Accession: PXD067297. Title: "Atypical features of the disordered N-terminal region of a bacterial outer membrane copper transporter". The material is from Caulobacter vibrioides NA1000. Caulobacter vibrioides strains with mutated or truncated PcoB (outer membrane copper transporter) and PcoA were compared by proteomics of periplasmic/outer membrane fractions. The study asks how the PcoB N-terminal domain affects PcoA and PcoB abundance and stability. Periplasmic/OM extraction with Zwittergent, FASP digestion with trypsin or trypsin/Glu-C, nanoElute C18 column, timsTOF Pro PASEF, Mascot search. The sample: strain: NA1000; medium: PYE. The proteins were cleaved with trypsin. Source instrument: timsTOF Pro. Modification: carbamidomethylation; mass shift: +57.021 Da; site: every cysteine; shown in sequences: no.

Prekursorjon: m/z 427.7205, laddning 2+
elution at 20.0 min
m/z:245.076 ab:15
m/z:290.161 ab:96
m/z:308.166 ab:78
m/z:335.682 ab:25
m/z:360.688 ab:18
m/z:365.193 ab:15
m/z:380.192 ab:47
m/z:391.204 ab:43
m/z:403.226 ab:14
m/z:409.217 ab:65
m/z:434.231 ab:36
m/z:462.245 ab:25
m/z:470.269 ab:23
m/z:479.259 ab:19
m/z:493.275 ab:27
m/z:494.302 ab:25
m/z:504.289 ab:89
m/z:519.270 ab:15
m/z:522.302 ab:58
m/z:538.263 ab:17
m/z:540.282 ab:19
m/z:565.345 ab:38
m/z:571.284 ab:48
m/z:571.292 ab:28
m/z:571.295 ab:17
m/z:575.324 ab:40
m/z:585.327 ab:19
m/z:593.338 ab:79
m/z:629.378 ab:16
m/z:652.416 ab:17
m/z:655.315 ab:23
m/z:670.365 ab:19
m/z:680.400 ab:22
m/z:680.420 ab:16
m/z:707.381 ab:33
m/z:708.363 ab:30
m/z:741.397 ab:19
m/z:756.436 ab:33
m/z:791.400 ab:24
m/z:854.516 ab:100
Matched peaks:
409.217: b4
522.302: b5
593.338: b6
707.381: b7
245.076: y2-NH3
290.161: b3-H2O
391.204: b4-H2O
504.289: b5-H2O
575.324: b6-H2O
494.302: a5
565.345: a6
Plausible peptides: {"GLHTLANE": 0.98}
Modifications: none | Elemental formula: C36H59N11O13 | Theoretical neutral mass: 853.4294 Da | Organism: Caulobacter vibrioides | Precursor neutral mass: 853.426 Da | Cleavage: one end was not made by the enzyme